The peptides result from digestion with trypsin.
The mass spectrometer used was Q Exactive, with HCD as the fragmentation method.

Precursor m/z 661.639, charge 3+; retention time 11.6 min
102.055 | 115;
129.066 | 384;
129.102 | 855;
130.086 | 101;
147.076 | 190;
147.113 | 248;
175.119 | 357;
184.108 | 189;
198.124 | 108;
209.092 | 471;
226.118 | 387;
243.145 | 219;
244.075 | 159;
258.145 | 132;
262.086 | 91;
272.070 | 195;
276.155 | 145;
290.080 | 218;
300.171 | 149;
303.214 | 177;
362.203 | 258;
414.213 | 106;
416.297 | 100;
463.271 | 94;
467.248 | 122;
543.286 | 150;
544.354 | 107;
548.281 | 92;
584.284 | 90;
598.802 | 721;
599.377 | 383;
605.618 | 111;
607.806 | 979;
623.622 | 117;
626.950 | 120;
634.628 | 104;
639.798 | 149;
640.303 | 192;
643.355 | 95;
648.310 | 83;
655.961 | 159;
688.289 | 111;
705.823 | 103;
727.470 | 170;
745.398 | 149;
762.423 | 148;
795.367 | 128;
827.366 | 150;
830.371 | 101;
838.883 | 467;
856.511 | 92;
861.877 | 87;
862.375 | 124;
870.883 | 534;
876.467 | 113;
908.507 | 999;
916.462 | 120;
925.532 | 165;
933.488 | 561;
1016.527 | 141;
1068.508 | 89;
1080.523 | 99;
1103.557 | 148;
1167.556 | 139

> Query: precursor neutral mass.
Result 1981.895 Da; calc: (m/z − 1.00728) × 3.

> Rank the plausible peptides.
NKSNEDQSM(+15.99)GNW(+31.99)QIKR
Match confidence: 0.90

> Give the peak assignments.
y1 = 175.119, y2 = 303.214, y3 = 416.297, y4 = 544.354, y5 = 762.423, y6 = 876.467, y7 = 933.488, y7^2+ = 467.248, y8 = 1080.523, y9 = 1167.556, y9^2+ = 584.284, y10^2+ = 648.310, y11^2+ = 705.823, y13^2+ = 827.366, y14^2+ = 870.883, y15^3+ = 623.622, b2 = 243.145, b6 = 688.289, y5-17 = 745.398, y7-17 = 916.462, y8-64 = 1016.527, y9-64 = 1103.557, y10-17^2+ = 639.798, y13-64^2+ = 795.367, y14-64^2+ = 838.883, y14-18^2+ = 861.877, y14-17^2+ = 862.375, b2-17 = 226.118, precursor-64^3+ = 640.303, precursor-17^3+ = 655.961, imm. E = 102.055